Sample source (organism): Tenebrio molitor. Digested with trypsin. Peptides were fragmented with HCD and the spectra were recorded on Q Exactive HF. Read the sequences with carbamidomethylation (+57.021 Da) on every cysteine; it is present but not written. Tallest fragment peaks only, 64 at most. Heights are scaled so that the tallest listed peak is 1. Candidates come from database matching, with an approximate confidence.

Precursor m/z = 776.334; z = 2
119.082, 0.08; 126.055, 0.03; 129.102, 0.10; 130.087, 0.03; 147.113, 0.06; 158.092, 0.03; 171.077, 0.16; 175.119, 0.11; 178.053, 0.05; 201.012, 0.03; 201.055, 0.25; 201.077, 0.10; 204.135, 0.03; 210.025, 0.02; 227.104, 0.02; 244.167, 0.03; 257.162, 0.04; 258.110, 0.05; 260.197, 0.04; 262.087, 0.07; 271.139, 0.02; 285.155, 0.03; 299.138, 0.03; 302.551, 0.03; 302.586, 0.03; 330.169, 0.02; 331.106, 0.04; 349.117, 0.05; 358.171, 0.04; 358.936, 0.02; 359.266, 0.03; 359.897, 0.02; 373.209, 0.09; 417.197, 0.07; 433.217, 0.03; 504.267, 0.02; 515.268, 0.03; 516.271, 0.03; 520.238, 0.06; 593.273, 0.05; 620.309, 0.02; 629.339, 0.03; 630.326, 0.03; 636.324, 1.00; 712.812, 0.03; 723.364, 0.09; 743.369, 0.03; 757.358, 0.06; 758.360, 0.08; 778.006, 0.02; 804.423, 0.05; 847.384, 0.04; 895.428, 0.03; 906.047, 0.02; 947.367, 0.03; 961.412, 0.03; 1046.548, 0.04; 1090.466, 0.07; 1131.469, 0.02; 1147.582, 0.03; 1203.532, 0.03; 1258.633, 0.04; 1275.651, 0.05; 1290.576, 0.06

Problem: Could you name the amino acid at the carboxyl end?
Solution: It is lysine (K).

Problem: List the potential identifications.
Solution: TCSIENASGSGDPEK (near certain)

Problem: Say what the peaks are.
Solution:
y1-18: 129.102
y1-17: 130.087
y1: 147.113
b2: 262.087
b3-18: 331.106
b3: 349.117
y3: 373.209
y12-18^2+: 593.273
y9: 847.384
y10: 961.412
y11: 1090.466
y12: 1203.532
y13: 1290.576